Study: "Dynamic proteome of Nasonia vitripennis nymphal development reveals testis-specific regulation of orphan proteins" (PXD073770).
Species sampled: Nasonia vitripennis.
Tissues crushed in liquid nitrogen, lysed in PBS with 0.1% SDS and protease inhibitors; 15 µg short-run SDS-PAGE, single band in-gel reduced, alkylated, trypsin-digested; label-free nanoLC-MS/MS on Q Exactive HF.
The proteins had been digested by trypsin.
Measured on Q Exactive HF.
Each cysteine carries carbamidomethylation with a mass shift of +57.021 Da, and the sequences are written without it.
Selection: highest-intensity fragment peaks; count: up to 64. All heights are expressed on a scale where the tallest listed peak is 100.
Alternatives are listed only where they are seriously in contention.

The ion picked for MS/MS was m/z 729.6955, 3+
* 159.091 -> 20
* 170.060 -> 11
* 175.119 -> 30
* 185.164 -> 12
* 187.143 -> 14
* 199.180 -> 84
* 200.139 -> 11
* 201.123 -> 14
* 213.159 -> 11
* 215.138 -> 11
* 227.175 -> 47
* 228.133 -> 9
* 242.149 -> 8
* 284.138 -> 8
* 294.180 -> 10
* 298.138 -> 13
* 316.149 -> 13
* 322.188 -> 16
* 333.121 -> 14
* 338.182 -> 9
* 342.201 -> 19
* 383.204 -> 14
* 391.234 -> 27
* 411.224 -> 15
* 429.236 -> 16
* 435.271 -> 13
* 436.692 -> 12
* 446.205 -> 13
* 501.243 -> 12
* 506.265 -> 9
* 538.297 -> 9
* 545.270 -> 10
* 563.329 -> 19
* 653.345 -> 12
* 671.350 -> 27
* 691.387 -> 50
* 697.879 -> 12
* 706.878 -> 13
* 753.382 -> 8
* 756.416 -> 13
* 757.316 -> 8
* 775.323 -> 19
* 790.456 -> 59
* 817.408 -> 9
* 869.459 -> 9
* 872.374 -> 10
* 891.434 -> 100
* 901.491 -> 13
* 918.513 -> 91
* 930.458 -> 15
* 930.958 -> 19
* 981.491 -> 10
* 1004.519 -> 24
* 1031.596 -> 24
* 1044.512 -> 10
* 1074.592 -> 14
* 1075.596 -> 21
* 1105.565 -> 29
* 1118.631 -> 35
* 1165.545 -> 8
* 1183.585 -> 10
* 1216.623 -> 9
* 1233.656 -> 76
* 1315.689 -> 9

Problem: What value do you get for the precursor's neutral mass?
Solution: 2186.065 Da, where the mass equals 3 times (m/z − 1.00728).

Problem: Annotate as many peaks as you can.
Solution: {"y1": 175.119, "y2": 338.182, "y3": 501.243, "y5": 671.350, "y7": 891.434, "y8": 1004.519, "y9": 1105.565, "y11": 1315.689, "y12++": 706.878, "b3": 333.121, "b4": 446.205, "b5": 545.270, "b7": 775.323, "b8": 872.374, "y12-H2O++": 697.879, "b7-H2O": 757.316, "b11-H2O": 1165.545, "GGI internal": 228.133}

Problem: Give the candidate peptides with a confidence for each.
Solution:
1. TACLVDDPPLTIYGGIYYR (99%)
Further peaks fit a co-eluting peptide: LLDSLQVQQLFR (2+), giving b2 227.175, y2 322.188, b3 342.201, b4 429.236, y3 435.271, y4 563.329, y5 691.387, y6 790.456, y7 918.513, y8 1031.596, y9 1118.631, y10 1233.656